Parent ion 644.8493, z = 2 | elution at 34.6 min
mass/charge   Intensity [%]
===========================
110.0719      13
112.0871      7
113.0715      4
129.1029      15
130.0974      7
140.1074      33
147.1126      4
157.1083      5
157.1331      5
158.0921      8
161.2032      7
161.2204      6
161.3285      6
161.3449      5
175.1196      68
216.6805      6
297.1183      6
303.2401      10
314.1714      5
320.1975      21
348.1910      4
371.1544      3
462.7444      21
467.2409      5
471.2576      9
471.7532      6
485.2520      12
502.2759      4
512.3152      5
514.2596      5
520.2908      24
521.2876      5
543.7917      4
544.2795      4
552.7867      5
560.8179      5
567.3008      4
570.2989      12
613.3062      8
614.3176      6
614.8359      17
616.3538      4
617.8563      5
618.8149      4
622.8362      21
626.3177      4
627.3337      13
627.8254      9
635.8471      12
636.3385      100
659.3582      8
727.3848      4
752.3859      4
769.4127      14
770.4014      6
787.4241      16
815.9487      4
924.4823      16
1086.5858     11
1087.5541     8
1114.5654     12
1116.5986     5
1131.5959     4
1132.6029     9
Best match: K(+56.03)YHQRPTFR [more likely than not, 80%]; (+56.03)-KYHQRPTFR [less likely, 10%]
Positional isomers that this scan does not fully resolve.
Precursor neutral mass: 1287.684 Da
Ion assignments (first sequence): {"y1": 175.1196, "y4": 520.2908, "y7 2+": 471.2576, "y8 2+": 552.7867, "b2": 348.1910, "b3": 485.2520, "b4": 613.3062, "b5": 769.4127, "b8": 1114.5654, "y1-H2O": 157.1083, "y1-NH3": 158.0921, "y4-H2O": 502.2759, "y5-NH3": 659.3582, "y6-NH3": 787.4241, "y7-NH3": 924.4823, "y7-NH3 2+": 462.7444, "y8-NH3": 1087.5541, "y8-H2O 2+": 543.7917, "y8-NH3 2+": 544.2795, "b3-H2O": 467.2409, "b5-NH3": 752.3859, "a1": 157.1331, "a2": 320.1975, "a8": 1086.5858, "parent-H2O 2+": 635.8471, "parent-NH3 2+": 636.3385, "imm(H)": 110.0719, "imm(R-NH3)": 112.0871}

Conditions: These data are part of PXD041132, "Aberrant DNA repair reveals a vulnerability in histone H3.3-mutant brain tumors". The sample under study is from Homo sapiens. The sample: strain: U2OS; material: cells (histone gel bands from total extract). Digestion of the proteins employed trypsin. Recorded with HCD fragmentation (instrument: Q Exactive HF).